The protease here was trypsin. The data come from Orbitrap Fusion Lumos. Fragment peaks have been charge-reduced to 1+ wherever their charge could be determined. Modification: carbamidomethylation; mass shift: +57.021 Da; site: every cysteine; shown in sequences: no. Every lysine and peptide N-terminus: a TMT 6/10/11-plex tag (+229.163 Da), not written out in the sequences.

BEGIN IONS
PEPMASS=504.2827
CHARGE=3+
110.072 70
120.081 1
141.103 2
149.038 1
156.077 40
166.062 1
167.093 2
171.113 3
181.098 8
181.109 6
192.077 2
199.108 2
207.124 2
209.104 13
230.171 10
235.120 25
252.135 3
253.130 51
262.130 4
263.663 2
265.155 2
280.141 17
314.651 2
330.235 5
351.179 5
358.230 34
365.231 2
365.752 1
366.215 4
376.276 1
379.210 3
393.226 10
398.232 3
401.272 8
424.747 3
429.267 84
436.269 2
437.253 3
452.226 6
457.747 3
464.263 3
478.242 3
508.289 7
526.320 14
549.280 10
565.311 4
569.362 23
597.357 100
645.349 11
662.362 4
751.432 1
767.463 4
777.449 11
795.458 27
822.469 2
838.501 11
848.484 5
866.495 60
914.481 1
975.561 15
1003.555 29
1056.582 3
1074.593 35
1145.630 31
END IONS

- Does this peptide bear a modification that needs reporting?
  No modification to report.

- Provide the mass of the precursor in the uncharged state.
  With 1.00728 as the proton mass, (m/z − 1.00728) × 3 = 1509.826 Da.

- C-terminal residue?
  It is histidine (H).

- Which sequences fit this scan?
  #1 QAPAPTAHAALPH - 0.99

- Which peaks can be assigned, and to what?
  y1 = 156.077, y2 = 253.130, y3 = 366.215, y4 = 437.253, y5 = 508.289, y6 = 645.349, y9 = 914.481, y9++ = 457.747, b1 = 358.230, b2 = 429.267, b3 = 526.320, b4 = 597.357, b6 = 795.458, b7 = 866.495, b8 = 1003.555, b9 = 1074.593, b10 = 1145.630, y2-H2O = 235.120, b6-H2O = 777.449, b7-H2O = 848.484, b9-H2O = 1056.582, a1 = 330.235, a2 = 401.272, a4 = 569.362, a6 = 767.463, a7 = 838.501, a8 = 975.561, internal-PT-CO = 171.113, internal-PT-H2O = 181.098, internal-AH-CO = 181.109, internal-PT = 199.108, internal-AH = 209.104, internal-AHA = 280.141, internal-AHAA = 351.179, internal-HAAL = 393.226, internal-PTAHA = 478.242, internal-PTAHAA = 549.280, immonium H = 110.072, intact tag = 230.171